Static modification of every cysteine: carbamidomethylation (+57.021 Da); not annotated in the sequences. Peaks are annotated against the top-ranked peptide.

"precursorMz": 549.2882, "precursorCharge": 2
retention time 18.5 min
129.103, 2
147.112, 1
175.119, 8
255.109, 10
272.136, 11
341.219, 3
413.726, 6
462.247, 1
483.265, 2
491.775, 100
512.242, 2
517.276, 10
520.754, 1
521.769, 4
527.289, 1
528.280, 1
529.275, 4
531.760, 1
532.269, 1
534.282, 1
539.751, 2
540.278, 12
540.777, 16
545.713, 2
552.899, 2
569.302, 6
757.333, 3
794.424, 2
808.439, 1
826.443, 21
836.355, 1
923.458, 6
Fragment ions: y1 +R at 175.119, y4 +PQE at 529.275, y7 +PSL at 826.443, y7^2 at 413.726, y8^2 +R at 491.775, b2 +DR at 272.136, b5 +PSL at 569.302, b7 +PQ at 794.424, b8 +E at 923.458, y4-NH3 at 512.242, y7-H2O at 808.439, y8-NH3^2 at 483.265, b2-NH3 at 255.109, precursor-NH3^2 at 540.777
Top hit: DRPSLPQER (0.99)
Mods: none; Elemental formula: C45H76N16O16; Calculated monoisotopic mass: 1096.5625 Da; Order not fixed by the main ion series: P3-L5, P6-Q7

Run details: Which fragmentation method? HCD. Sample: chemically synthesised peptides.